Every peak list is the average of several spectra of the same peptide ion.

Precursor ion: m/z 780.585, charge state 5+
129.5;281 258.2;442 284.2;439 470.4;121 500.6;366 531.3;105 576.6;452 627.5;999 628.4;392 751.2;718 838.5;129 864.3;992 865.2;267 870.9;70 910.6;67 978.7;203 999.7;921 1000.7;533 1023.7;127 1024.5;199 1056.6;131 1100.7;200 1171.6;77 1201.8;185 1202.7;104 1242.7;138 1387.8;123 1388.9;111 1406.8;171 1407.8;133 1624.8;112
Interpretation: SVAYQPWVWTAGNHELDFAPELGETTPFKPFAHR [90%]
Elemental formula: C183H256N46O50 | Monoisotopic mass: 3897.8903 Da | Backbone bonds with an ion: 9 of 33 | Residues the ladder does not order: S1-A3, Y4-A11, G12-E21, G23-E24, P27-K29, P30-H33
Fragment annotation:
129.5;281[unassigned] 258.2;442[b_3] 284.2;439[unassigned] 470.4;121[unassigned] 500.6;366[y_8++] 531.3;105[b_5-H2O] 576.6;452[unassigned] 627.5;999[y_5] 628.4;392[y_5 iso1] 751.2;718[y_13++] 838.5;129[unassigned] 864.3;992[b_15++ or y_15++] 865.2;267[unassigned] 870.9;70[y_23+++] 910.6;67[unassigned] 978.7;203[unassigned] 999.7;921[y_8] 1000.7;533[y_8 iso1] 1023.7;127[unassigned] 1024.5;199[unassigned] 1056.6;131[unassigned] 1100.7;200[y_9] 1171.6;77[unassigned] 1201.8;185[y_10] 1202.7;104[y_10 iso1] 1242.7;138[b_33+++] 1387.8;123[y_12] 1388.9;111[y_12 iso1] 1406.8;171[unassigned] 1407.8;133[unassigned] 1624.8;112[unassigned]

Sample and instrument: The sample was obtained from Zea mays. The technique used to fragment the peptides was HCD. Fragment m/z values are accurate only to about 0.5.